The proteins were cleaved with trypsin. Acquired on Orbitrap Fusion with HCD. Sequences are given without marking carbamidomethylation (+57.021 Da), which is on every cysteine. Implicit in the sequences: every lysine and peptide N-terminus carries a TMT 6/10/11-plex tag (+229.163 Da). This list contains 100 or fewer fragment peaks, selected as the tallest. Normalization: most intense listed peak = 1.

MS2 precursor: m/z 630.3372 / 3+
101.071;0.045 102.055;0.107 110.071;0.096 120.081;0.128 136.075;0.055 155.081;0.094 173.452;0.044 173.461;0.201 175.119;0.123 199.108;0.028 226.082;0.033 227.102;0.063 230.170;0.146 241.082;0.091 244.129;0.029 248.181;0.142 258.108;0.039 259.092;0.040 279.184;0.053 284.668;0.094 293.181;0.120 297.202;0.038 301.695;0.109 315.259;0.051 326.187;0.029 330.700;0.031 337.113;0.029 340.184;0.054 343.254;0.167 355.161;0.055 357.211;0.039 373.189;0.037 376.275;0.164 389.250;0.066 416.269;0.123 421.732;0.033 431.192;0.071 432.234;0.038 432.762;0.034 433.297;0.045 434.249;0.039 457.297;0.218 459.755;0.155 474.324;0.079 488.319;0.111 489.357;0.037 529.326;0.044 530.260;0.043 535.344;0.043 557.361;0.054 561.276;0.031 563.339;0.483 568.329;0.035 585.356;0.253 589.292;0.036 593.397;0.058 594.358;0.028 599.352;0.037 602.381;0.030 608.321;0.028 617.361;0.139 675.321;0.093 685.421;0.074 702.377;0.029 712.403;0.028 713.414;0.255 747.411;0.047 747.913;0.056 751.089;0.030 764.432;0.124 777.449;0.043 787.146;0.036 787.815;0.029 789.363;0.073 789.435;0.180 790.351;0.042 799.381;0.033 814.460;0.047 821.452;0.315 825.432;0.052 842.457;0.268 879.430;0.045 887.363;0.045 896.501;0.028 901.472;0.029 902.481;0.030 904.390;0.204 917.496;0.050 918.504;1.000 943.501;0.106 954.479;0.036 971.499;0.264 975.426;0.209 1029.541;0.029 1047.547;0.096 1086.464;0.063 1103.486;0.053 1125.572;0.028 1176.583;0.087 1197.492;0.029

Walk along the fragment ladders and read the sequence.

The neutral mass of the precursor (m/z 630.3372, 3+) is 1887.990 Da.

The y ladder begins at 19.018 (water plus a proton) and is read from the C-terminus:
y1 175.119: +156.101 = R
y3 389.250: +214.131 = perhaps L/I + T (order unknown)
y4 488.319: +99.069 = V
y5 617.361: +129.042 = E
y6 764.432: +147.071 = F
y7 821.452: +57.020 = G
y8 918.504: +97.052 = P
y9 1047.547: +129.043 = E
y10 1176.583: +129.036 = E
Subtract the last y ion from the whole peptide (MH+): 712.41 = an unassigned stretch

Series: b; read from: N-terminus; start: a proton (1.007):
b1 343.254: +342.247 = L/I with the terminal +229.16
b2 457.297: +114.043 = N
b3 585.356: +128.059 = Q
b4 713.414: +128.058 = Q
b5 842.457: +129.043 = E
b6 971.499: +129.042 = E
b8 1125.572: +154.073 = perhaps G + P (order unknown)

Reading, N- to C-terminus: LNQQEEPGFEV[214.131 Da]R (unresolved stretches are given as masses). I and L are not distinguished.

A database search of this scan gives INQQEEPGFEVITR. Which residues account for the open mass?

- IT: calculated 214.132, observed 214.131
Its calculated mass is 1887.989 Da, and the precursor gives 1887.990.

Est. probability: 0.99
Fragment ions: 101.07 Q immonium, 102.06 E immonium, 120.08 F immonium, 155.08 int. PG, 175.12 y1, 199.11 int. EP-CO, 227.10 int. EP, 230.17 intact tag, 241.08 int. EE-H2O, 258.11 int. QE, 259.09 int. EE, 315.26 a1, 343.25 b1, 389.25 y3, 431.19 int. EPGF, 457.30 b2, 459.76 y8^2, 488.32 y4, 530.26 int. PGFEV, 557.36 a3, 568.33 b3-NH3, 585.36 b3, 599.35 y5-H2O, 617.36 y5, 685.42 a4, 713.41 b4, 764.43 y6, 814.46 a5, 821.45 y7, 825.43 b5-NH3, 842.46 b5, 901.47 y8-NH3, 902.48 y8-NH3+i, 918.50 y8, 943.50 a6, 954.48 b6-NH3, 971.50 b6, 1029.54 y9-H2O, 1047.55 y9, 1125.57 b8, 1176.58 y10